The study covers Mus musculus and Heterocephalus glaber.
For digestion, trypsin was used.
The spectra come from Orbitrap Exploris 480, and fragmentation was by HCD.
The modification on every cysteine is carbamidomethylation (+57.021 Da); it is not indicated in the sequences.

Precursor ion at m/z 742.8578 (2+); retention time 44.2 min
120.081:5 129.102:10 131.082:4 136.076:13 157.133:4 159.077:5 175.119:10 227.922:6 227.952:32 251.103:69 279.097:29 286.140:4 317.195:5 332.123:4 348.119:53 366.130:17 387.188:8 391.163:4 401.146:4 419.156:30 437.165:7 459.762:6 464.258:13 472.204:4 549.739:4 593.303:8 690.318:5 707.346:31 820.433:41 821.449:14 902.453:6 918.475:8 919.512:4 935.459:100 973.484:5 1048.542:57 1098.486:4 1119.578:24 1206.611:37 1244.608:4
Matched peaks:
175.119,y1 +R
317.195,y3 +AA
464.258,y4 +F
593.303,y5 +E
707.346,y6 +N
820.433,y7 +L
935.459,y8 +D
1048.542,y9 +I
1119.578,y10 +A
1206.611,y11 +S
279.097,b2 +DY
366.130,b3 +S
437.165,b4 +A
690.318,y6-NH3
348.119,b3-H2O
419.156,b4-H2O
251.103,a2
131.082,internal SA-CO
159.077,internal SA
387.188,internal SAID
391.163,internal NEF
472.204,internal DLNE
120.081,immonium F
136.076,immonium Y
Peptide matches:
1) DYSAIDLNEFAAR	99%
Modified residues: none; Theoretical neutral mass: 1483.6943 Da; Precursor mass error: +4.5 ppm; Precursor neutral mass: 1483.701 Da